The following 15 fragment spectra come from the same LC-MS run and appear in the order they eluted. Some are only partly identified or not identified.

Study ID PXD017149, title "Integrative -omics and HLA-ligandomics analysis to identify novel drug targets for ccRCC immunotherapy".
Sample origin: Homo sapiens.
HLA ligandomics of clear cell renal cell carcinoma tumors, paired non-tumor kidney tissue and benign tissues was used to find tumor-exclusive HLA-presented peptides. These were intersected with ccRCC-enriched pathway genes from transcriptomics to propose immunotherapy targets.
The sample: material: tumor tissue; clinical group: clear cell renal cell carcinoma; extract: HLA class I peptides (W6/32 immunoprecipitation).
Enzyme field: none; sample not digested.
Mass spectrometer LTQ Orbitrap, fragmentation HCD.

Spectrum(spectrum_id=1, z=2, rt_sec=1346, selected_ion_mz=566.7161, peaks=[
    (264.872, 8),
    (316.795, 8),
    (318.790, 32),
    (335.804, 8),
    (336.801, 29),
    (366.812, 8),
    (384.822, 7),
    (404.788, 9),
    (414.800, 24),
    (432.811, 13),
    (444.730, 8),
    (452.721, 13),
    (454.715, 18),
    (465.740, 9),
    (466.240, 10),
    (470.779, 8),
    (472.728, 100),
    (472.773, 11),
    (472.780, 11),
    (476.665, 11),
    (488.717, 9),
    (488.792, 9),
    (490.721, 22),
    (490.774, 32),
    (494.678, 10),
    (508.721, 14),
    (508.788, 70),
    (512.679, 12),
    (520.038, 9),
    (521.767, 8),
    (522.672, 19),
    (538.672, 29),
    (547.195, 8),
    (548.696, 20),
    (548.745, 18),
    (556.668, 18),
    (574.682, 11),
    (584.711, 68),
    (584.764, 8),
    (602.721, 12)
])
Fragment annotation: none made
Potential peptides: no confident match
Measured neutral mass: 1131.418 Da

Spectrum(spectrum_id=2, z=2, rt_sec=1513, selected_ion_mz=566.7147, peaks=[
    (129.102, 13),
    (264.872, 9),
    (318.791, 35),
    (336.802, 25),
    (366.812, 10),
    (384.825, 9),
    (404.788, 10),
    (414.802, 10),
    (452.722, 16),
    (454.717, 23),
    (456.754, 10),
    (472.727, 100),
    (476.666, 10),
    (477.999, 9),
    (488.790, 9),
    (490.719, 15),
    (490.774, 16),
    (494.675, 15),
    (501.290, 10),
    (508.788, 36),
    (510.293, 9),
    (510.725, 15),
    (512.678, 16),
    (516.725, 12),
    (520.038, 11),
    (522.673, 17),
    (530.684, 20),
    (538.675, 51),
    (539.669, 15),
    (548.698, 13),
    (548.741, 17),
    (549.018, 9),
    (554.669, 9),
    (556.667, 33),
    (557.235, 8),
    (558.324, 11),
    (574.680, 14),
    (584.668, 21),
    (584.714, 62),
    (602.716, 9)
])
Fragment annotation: none made
Potential peptides: no confident match
Measured neutral mass: 1131.415 Da

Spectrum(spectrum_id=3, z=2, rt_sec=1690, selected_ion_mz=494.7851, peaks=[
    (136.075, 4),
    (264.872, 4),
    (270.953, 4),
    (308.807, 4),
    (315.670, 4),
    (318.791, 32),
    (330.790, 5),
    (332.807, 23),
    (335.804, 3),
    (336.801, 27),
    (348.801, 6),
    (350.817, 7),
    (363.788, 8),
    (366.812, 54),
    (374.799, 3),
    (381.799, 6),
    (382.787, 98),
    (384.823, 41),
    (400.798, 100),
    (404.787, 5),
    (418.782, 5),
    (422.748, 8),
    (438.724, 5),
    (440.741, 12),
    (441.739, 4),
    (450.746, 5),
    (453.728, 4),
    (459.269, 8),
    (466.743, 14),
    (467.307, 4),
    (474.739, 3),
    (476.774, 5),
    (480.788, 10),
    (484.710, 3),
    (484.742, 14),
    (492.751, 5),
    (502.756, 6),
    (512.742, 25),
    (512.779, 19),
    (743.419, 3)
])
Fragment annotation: none made
Potential peptides: unknown
Measured neutral mass: 987.556 Da

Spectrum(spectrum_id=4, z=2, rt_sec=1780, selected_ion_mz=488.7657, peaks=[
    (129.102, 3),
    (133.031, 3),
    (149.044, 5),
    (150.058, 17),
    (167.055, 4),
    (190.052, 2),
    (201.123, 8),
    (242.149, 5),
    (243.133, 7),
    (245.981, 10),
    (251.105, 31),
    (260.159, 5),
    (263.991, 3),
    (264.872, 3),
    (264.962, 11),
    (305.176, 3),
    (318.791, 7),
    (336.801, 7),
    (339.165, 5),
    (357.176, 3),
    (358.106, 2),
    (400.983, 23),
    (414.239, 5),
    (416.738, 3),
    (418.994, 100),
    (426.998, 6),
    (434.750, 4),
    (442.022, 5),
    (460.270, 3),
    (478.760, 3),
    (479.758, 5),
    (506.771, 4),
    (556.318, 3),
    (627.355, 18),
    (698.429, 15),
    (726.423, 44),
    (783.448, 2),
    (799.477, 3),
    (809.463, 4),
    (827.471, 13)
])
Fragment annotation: y1 +M = 150.058 | y2 +T = 251.105 | b6 = 556.318 | b7 +A = 627.355 | b8 +V = 726.423 | b9 +T = 827.471 | b9++ = 414.239 | b7-H2O++ = 305.176 | b9-H2O = 809.463 | a8 = 698.429 | a9 = 799.477 | precursor-H2O++ = 479.758
Potential peptides:
* RSGVGVAVTM - likely
* ARVQTAVTM - long shot
The evidence is split between these peptides.
Measured neutral mass: 975.517 Da

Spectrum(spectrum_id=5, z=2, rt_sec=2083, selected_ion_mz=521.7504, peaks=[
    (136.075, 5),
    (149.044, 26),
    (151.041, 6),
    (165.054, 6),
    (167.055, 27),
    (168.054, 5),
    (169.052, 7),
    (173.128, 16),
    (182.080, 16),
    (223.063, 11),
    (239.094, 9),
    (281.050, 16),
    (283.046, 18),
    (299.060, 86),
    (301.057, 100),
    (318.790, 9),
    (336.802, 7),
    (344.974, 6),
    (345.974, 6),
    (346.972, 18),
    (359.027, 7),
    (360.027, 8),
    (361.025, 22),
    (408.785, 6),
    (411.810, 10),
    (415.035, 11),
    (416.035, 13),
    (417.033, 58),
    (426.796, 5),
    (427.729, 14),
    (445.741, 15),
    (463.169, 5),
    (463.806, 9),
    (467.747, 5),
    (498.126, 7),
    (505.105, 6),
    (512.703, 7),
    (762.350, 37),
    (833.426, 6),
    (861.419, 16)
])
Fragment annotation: y1 +Y = 182.080 | b7 = 762.350 | b8 +V = 861.419 | a8 = 833.426 | immonium Y = 136.075
Potential peptides:
* GRGQFSEVY - toss-up
Measured neutral mass: 1041.486 Da

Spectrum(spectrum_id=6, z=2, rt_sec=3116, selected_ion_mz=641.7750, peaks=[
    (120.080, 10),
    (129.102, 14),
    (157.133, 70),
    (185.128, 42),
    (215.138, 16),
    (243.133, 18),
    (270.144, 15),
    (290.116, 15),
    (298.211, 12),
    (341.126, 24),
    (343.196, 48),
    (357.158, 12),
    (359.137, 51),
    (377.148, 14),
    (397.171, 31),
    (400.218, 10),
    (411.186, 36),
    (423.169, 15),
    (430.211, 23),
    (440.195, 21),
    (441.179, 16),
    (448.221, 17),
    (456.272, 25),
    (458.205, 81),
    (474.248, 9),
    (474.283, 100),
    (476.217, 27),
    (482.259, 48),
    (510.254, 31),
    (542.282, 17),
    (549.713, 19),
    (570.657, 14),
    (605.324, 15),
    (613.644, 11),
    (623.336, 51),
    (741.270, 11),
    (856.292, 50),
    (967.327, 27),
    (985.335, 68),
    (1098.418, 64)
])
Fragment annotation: none made
Potential peptides: unidentified
Measured neutral mass: 1281.535 Da

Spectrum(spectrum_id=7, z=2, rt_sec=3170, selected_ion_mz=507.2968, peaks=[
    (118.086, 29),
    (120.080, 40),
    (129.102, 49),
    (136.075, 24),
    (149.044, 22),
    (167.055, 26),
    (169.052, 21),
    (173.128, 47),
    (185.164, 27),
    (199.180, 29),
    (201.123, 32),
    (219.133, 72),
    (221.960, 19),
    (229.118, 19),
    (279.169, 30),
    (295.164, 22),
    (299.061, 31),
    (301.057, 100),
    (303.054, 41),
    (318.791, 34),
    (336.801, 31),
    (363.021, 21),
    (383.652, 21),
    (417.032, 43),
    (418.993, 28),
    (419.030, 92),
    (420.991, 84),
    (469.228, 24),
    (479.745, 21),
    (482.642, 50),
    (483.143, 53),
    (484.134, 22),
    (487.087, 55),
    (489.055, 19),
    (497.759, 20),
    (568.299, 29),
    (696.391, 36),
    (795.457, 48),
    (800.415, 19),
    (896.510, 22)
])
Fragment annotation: y1 +V = 118.086 | y2 +T = 219.133 | b6 = 696.391 | b7 +V = 795.457 | b8 +T = 896.510 | y2-H2O = 201.123
Potential peptides:
* KVPEIEVTV - likely
Measured neutral mass: 1012.579 Da

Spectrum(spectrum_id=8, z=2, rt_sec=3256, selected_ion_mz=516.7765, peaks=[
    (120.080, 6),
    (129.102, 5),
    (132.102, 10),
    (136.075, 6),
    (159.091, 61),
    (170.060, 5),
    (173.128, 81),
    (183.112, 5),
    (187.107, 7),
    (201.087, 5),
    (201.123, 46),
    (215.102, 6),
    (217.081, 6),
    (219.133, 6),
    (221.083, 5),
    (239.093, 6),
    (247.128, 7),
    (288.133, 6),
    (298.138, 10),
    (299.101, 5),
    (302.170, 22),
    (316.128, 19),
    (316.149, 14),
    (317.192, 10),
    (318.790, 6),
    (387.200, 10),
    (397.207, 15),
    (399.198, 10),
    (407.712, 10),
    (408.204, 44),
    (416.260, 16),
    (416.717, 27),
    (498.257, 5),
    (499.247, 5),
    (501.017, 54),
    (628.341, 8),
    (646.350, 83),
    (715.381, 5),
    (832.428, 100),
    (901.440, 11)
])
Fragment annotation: y3 +ARA = 317.192 | y4 +V = 416.260 | y6 +ET = 646.350 | y7 +W = 832.428 | y7++ = 416.717 | b2 +SL = 201.123 | b3 +W = 387.200 | y6-H2O = 628.341 | y7-H2O++ = 407.712 | y7-NH3++ = 408.204 | b2-H2O = 183.112 | a2 = 173.128 | internal-WE-CO = 288.133 | internal-WE = 316.128 | immonium W = 159.091
Potential peptides:
* SLWETVARA - very likely
Mods: none; Calculated mass: 1031.5400 Da; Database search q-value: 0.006; Species: Homo sapiens; Measured neutral mass: 1031.538 Da

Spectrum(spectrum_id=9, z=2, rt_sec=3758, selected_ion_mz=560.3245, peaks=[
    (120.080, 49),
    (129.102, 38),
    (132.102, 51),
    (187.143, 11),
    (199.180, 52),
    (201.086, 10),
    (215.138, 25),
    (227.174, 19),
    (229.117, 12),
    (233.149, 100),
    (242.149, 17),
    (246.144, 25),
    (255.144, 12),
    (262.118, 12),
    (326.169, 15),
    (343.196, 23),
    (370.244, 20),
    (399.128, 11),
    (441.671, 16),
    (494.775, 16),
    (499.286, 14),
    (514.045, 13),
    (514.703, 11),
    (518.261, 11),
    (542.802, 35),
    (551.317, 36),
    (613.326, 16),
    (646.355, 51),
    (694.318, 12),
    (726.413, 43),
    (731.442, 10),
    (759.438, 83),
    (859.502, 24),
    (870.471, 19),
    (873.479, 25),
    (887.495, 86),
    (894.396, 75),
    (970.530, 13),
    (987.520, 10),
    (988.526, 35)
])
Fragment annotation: y1 +L = 132.102 | y2 +T = 233.149 | b3 +KLQ = 370.244 | b4 +E = 499.286 | b5 +F = 646.355 | b6 +L = 759.438 | b7 +Q = 887.495 | b8++ +T = 494.775 | y2-H2O = 215.138 | y3-H2O = 343.196 | b7-NH3 = 870.471 | b8-H2O = 970.530 | a6 = 731.442 | a7 = 859.502 | precursor-H2O++ = 551.317 | internal-LQ = 242.149 | internal-LQEF = 518.261 | immonium F = 120.080
Potential peptides:
* KLQEFLQTL - near certain
Mods: none; Calculated mass: 1118.6336 Da; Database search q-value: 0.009; Species: Homo sapiens; Measured neutral mass: 1118.634 Da
Probably mixed in: KLQDQIFNL (2+, m/z 559.81): y2 = 246.144 | b5 = 613.326 | b6 = 726.413 | b7 = 873.479 | b8 = 987.520

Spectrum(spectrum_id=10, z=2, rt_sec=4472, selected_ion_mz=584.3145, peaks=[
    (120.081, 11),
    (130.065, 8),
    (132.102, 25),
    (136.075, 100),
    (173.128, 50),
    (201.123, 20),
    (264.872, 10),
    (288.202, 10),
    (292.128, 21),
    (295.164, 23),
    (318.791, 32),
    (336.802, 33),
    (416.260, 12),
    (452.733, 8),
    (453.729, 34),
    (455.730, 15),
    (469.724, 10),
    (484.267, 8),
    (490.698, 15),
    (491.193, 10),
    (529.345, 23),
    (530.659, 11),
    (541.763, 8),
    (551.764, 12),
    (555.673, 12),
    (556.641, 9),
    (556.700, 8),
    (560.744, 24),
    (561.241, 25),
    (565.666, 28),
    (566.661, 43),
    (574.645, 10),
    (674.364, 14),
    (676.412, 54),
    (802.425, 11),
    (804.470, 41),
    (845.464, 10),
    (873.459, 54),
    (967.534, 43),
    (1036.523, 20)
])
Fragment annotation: y1 +L = 132.102 | y2 +Y = 295.164 | b5 = 674.364 | b7 +AG = 802.425 | b8 +A = 873.459 | b9 +Y = 1036.523 | a8 = 845.464 | internal-GAY = 292.128 | immonium F = 120.081 | immonium Y = 136.075
Potential peptides:
* YLFHIAGAYL - likely
Measured neutral mass: 1166.614 Da

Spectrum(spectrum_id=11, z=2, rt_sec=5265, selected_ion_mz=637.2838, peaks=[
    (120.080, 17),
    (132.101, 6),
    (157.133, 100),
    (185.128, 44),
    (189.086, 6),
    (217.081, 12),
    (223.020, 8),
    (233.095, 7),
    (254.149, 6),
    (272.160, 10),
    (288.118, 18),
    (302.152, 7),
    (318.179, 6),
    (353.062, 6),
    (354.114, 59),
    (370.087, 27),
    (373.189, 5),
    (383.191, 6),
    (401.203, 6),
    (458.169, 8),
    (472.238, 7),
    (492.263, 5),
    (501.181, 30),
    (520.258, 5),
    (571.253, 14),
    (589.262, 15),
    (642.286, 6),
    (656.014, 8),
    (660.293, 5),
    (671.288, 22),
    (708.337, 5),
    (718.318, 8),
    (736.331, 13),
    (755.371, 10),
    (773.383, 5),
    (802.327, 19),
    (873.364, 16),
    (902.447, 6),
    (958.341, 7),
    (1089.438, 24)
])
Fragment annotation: none made
Potential peptides: no reliable match
Measured neutral mass: 1272.553 Da

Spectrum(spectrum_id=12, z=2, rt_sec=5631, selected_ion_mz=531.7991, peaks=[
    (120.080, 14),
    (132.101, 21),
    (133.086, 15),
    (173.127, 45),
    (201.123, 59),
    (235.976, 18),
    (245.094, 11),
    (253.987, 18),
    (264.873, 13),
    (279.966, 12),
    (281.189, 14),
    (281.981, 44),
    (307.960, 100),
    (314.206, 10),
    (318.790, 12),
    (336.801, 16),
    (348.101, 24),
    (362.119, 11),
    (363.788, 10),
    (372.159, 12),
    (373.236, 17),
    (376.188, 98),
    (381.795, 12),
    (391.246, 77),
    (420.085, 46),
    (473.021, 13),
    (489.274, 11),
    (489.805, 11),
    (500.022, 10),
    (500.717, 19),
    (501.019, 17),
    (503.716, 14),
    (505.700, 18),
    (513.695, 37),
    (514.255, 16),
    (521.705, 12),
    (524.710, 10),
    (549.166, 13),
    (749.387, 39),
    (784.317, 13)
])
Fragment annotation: y1 +L = 132.101 | y3 +PM(+15.99) = 376.188 | y4 +L = 489.274 | y6 +PY = 749.387 | b2 +SL = 201.123 | b3 +L = 314.206 | a2 = 173.127
Potential peptides:
* SLLPYLPM(+15.99)L - very likely
Mods: oxidation on M8; Calculated mass: 1061.5831 Da; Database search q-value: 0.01; Species: Homo sapiens; Measured neutral mass: 1061.584 Da

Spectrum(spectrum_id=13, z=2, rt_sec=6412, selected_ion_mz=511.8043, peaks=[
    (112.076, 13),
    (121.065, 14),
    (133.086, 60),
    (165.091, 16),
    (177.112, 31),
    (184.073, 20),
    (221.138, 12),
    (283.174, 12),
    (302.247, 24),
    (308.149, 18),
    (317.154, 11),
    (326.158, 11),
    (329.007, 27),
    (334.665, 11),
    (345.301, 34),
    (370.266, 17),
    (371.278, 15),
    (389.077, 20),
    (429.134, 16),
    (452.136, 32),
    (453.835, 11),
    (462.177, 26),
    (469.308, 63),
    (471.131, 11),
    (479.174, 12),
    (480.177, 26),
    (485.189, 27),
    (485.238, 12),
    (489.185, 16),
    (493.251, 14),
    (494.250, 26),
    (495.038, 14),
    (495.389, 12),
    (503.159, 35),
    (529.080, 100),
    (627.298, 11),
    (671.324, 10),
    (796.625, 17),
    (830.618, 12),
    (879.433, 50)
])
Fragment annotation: none made
Potential peptides: not identified
Measured neutral mass: 1021.594 Da

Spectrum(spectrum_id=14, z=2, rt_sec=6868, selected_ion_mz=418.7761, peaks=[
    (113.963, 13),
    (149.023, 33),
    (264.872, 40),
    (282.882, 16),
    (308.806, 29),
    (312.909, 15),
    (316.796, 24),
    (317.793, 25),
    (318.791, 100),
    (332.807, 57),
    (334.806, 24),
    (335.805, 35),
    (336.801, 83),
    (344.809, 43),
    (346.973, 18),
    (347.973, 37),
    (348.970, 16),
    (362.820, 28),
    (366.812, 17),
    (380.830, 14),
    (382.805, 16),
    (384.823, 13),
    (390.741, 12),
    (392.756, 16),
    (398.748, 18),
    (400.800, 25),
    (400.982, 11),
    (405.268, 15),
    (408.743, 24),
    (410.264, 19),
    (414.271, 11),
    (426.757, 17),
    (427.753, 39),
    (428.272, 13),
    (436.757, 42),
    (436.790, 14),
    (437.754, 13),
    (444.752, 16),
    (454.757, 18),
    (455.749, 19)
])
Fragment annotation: none made
Potential peptides: unidentified
Measured neutral mass: 835.538 Da

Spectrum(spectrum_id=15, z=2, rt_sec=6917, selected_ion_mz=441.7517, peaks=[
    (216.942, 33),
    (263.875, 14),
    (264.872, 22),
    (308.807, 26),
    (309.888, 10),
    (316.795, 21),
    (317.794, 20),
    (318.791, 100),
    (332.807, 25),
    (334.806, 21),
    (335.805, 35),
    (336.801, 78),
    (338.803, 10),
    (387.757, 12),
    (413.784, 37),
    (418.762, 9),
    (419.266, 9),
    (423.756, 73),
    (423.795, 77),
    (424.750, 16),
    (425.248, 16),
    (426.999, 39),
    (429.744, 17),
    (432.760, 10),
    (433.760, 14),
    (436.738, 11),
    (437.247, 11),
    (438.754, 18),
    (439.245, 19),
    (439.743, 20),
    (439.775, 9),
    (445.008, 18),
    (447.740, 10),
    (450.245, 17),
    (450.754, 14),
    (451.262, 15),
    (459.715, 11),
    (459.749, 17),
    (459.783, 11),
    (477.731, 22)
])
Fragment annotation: none made
Potential peptides: not identified
Measured neutral mass: 881.489 Da